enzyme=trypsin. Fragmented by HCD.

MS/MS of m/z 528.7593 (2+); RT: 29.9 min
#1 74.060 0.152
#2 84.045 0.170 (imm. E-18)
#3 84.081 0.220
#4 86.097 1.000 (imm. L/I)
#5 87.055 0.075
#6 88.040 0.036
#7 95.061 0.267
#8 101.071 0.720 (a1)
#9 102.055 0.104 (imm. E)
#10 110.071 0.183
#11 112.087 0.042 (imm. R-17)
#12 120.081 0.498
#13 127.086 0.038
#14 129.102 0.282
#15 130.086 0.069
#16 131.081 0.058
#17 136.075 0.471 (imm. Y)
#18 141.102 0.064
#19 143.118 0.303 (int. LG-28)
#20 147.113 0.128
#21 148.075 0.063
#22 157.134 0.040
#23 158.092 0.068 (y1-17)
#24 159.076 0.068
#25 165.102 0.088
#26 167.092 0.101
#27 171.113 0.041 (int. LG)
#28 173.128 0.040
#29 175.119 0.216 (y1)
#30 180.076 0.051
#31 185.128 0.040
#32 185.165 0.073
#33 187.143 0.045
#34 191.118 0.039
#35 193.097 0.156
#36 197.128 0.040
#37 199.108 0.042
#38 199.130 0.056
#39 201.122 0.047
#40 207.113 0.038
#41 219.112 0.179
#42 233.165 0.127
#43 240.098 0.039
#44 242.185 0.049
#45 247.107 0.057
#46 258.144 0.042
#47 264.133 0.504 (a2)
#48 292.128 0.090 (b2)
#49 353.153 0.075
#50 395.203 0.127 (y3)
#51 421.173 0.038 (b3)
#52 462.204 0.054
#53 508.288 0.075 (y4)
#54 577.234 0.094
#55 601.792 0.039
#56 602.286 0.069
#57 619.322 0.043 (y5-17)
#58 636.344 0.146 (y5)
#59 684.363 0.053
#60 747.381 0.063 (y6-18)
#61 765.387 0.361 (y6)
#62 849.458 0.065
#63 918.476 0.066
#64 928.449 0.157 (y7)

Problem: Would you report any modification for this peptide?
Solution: Yes, the following: carbamidomethylation on the N-terminus.

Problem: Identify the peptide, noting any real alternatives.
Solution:
- (cam)-AYEQLGYR | 85%

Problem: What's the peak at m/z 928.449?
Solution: m/z 928.449 is labelled y7, which refers to the last 7 residues (YEQLGYR), charge 1+.

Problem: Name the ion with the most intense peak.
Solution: Identity of m/z 86.097: imm. L/I - the immonium ion of leucine or isoleucine.

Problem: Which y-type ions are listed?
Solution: y1, y3, y4, y5, y6 and y7.

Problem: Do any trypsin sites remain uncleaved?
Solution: Zero.